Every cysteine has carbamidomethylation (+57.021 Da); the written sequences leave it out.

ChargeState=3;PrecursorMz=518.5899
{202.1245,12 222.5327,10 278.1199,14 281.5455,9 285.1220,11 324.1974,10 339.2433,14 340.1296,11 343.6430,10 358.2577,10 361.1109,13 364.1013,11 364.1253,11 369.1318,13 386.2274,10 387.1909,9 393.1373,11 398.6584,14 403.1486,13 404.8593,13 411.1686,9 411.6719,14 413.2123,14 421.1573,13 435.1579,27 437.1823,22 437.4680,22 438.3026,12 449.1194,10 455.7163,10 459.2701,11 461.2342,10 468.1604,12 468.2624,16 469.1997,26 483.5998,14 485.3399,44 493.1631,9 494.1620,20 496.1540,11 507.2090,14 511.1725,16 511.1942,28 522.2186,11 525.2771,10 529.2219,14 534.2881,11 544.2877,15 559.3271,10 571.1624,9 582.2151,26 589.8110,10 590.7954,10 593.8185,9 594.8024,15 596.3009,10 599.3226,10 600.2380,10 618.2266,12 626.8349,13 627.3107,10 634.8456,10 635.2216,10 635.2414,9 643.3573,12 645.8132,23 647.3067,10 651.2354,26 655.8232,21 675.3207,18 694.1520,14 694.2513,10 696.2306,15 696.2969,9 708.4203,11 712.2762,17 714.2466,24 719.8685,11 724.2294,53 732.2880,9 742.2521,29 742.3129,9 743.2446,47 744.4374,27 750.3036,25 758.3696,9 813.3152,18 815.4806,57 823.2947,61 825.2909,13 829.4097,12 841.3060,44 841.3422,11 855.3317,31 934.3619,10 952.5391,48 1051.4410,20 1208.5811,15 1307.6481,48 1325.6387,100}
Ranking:
#1 DLEEDHACVPLKK (confidence 0.98)
Modifications: only the fixed ones | Formula: C66H108N18O23S | Precursor error: -4.9 ppm | Explained intensity: 25% | Bond coverage: 7 of 12 | Observed mass: 1552.748 Da
Assigned peaks: 485.34 y_4; 744.44 y_6; 815.48 y_7; 952.54 y_8; 534.29 y_9^2+; 1325.64 y_11; 719.87 y_12^2+; 468.26 y_8-NH3^2+; 525.28 y_9-H2O^2+; 589.81 y_10-H2O^2+; 1307.65 y_11-H2O; 469.20 b_4-H2O; 369.13 internal HAC; 438.30 internal VPLK; 511.17 internal EEDH

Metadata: The digesting enzyme was trypsin. Instrument of acquisition: timsTOF Pro.